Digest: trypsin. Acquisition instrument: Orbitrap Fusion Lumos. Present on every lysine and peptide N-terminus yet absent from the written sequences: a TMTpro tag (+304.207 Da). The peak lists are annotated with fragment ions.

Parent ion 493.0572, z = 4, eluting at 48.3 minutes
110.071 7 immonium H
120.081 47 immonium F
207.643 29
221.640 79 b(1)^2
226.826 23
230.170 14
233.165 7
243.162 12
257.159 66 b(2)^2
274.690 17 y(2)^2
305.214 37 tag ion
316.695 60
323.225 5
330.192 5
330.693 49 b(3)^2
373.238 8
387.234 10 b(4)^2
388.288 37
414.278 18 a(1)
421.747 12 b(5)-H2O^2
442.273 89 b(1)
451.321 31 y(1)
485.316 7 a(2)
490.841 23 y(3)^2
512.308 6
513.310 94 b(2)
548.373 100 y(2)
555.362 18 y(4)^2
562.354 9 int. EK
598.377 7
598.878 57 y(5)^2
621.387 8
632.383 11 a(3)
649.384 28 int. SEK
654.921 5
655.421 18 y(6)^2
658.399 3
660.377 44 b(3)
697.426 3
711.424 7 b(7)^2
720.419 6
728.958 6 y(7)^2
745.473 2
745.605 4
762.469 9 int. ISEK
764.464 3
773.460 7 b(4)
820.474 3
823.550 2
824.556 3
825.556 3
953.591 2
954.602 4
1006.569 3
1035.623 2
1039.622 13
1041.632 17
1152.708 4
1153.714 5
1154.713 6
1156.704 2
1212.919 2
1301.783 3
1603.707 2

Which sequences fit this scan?
HAFISEKPK (99%)

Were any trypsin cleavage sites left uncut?
No, none.